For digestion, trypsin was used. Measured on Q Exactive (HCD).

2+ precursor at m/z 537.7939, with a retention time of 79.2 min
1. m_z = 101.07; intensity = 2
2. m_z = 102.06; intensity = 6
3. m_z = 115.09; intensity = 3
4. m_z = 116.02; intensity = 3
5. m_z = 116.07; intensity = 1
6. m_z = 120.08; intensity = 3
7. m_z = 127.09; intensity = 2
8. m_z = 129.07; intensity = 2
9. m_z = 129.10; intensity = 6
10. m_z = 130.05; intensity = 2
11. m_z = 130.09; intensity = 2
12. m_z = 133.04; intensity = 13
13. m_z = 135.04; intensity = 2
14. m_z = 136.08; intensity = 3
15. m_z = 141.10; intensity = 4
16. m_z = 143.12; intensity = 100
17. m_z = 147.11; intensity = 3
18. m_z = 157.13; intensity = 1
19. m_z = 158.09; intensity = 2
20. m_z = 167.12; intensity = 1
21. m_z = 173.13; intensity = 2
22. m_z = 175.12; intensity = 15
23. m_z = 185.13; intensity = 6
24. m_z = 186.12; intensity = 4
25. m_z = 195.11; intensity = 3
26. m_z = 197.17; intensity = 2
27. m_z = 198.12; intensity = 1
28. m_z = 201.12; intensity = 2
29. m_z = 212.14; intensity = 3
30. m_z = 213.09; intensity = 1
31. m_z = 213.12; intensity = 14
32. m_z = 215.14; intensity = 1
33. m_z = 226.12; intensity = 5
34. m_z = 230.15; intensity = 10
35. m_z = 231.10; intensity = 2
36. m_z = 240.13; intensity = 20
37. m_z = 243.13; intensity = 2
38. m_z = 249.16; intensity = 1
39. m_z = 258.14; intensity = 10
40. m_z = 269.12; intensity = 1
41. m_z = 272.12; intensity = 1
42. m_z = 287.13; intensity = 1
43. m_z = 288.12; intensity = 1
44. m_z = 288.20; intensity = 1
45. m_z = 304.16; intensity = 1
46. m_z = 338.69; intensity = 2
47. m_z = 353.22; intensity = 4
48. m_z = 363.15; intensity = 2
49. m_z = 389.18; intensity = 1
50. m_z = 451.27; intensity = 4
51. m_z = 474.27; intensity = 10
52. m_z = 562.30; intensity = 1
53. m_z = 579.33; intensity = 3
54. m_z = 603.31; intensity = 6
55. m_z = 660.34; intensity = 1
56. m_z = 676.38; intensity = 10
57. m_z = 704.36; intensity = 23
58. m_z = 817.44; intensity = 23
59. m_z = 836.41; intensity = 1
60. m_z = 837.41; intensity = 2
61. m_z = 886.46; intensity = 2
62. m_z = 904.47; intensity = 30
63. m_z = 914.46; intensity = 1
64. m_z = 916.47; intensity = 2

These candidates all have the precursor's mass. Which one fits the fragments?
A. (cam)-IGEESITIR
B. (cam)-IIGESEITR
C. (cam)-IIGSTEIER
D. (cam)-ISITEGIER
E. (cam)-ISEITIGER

Which one? D, (cam)-ISITEGIER.

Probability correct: 0.85
Fragment assignments: imm(E) at 102.06, a1 at 143.12, y1-NH3 at 158.09, internal SI-CO at 173.13, y1 at 175.12, internal SI at 201.12, internal IT at 215.14, a2 at 230.15, internal TE at 231.10, b2-H2O at 240.13, internal IE at 243.13, b2 at 258.14, y2-NH3 at 287.13, internal TEG at 288.12, y2 at 304.16, b3-H2O at 353.22, y4 at 474.27, y5 at 603.31, y6 at 704.36, y7 at 817.44, y8-H2O at 886.46, y8 at 904.47